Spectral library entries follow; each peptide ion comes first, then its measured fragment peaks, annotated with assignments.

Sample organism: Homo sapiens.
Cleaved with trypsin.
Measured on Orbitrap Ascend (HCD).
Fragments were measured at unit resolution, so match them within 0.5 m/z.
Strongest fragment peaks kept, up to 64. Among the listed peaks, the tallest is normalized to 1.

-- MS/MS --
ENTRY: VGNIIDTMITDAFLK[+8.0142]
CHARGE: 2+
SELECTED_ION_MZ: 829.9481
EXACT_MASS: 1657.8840
peak_mz	Abundance	Annotation
185.10	0.171
200.08	0.187
201.08	0.597
202.09	0.318
212.01	0.216
229.15	0.271
230.04	0.185
240.08	0.276
251.04	0.189
258.16	0.357
271.12	0.594	b3
285.01	0.167
313.06	0.266
339.15	0.308
341.17	0.182
356.16	0.476
358.02	0.178
371.15	0.209
384.20	0.281	b4
403.14	0.238
412.25	0.199
414.15	0.178
415.21	0.235	y3
452.30	0.282
469.28	0.206	a5 or y4-NH3
470.31	0.185
485.35	0.257
486.29	0.342	y4
487.19	0.362
488.28	0.176
558.20	0.189
598.29	0.250
599.27	0.230
684.30	0.172	y6-H2O
702.58	0.298
743.55	0.187
814.30	0.202
815.57	0.294	y7
818.42	0.176
821.39	0.255
841.44	0.176
858.48	0.179
859.58	0.234
885.50	0.163
895.40	0.189
927.62	0.205
946.48	0.306	y8
947.86	0.200
968.56	0.236
969.61	0.533
987.54	0.180
988.52	0.186
989.50	0.175
1047.52	0.346	y9
1058.55	0.321	b10
1059.50	0.443
1060.54	0.478
1061.47	0.186
1132.61	0.309
1162.62	1.000	y10
1173.73	0.234
1245.68	0.191
1275.72	0.903	y11
1430.78	0.231
Confidence: 99%